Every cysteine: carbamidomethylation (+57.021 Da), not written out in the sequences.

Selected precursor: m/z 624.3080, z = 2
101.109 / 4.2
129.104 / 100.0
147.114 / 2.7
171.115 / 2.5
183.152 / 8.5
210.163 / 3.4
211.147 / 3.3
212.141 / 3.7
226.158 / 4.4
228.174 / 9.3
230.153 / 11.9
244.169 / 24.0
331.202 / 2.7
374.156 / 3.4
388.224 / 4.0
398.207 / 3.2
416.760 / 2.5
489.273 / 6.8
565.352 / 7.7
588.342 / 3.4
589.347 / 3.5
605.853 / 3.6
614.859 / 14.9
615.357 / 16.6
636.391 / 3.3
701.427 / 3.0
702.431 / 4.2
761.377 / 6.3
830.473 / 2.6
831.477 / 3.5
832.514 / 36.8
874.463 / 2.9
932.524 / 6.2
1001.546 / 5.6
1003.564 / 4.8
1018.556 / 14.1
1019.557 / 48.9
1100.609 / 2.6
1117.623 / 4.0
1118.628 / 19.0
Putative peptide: MNQITTDAEPK (0.90)
Modifications: none | Chemical formula: C51H86N14O20S | Error: +12.1 ppm | Explained intensity: 35% | Order not shown by the fragments: M1-Q3, T5-E9
Peak labels: y1 at 147.114; y2 at 244.169; y7 at 761.377; y8 at 874.463; b3 at 374.156; y1-H2O at 129.104; y2-H2O at 226.158; imm(K) at 101.109
Looks chimeric with: KVSTELVTGSPK, charge 2, m/z 623.36; its peaks: b2 at 228.174; y3 at 331.202; y4 at 388.224; y5 at 489.273; y6 at 588.342; y7 at 701.427; y8 at 830.473; y10 at 1018.556; y11 at 1117.623

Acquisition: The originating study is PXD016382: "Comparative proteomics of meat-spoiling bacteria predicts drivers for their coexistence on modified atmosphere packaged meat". Conditions of this sample: material: bacterial cells; medium: meat simulation medium; time: exponential growth phase. Digestion was done with trypsin. Instrument = Q Exactive HF-X; fragmentation = HCD.